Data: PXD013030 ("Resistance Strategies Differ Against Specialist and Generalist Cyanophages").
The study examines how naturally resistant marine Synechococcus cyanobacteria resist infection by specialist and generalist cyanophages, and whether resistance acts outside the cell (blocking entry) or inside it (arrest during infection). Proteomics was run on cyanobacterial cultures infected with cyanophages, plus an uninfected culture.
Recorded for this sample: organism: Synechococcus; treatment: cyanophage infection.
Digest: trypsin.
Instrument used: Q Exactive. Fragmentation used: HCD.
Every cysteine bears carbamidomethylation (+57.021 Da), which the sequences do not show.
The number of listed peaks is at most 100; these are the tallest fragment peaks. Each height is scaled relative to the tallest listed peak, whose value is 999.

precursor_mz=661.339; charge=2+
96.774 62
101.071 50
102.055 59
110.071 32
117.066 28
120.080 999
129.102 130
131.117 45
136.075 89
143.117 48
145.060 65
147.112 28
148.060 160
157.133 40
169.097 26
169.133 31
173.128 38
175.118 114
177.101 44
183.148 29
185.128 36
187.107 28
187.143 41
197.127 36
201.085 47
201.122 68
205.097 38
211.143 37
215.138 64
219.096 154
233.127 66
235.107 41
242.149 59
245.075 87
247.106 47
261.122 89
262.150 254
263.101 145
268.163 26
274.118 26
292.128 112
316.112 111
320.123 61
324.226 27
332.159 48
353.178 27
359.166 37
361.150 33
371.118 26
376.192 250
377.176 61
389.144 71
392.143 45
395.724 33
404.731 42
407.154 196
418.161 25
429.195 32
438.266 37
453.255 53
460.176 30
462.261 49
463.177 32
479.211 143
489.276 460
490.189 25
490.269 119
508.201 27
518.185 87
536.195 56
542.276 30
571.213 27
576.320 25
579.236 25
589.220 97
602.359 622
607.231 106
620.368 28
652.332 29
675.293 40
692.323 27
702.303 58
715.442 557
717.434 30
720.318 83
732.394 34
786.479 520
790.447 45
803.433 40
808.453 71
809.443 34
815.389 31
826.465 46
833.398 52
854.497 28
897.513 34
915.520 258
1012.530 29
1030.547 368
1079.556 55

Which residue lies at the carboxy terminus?
That is arginine (R).

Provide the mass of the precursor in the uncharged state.
The expression (m/z − 1.00728) × 2 evaluates to 1320.663 Da.

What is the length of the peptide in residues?
12 amino acid residues.

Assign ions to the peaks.
y_1 175.118
y_2 262.150
y_3 376.192
y_4 489.276
y_5 602.359
y_6 715.442
y_7 786.479
y_8 915.520
y_9 1030.547
b_2 145.060
b_3 292.128
b_4 407.154
b_5 536.195
b_6 607.231
b_7 720.318
b_8 833.398
y_3-NH3 359.166
y_8-H2O 897.513
y_9-H2O 1012.530
b_3-H2O 274.118
b_4-H2O 389.144
b_5-H2O 518.185
b_6-H2O 589.220
b_7-H2O 702.303
b_8-H2O 815.389
a_2 117.066
a_5 508.201
a_6 579.236
a_7 692.323
precursor-H2O^2 652.332
AL-CO internal 157.133
GF-CO internal 177.101
AL internal 185.128
EA internal 201.085
GF internal 205.097
FD-CO internal 235.107
DE internal 245.075
FD internal 263.101
DEA internal 316.112
GFD internal 320.123
FDE internal 392.143
DEAL internal 429.195
FDEA internal 463.177
Imm-E 102.055
Imm-F 120.080

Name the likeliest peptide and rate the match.
SGFDEALLLNSR (0.99)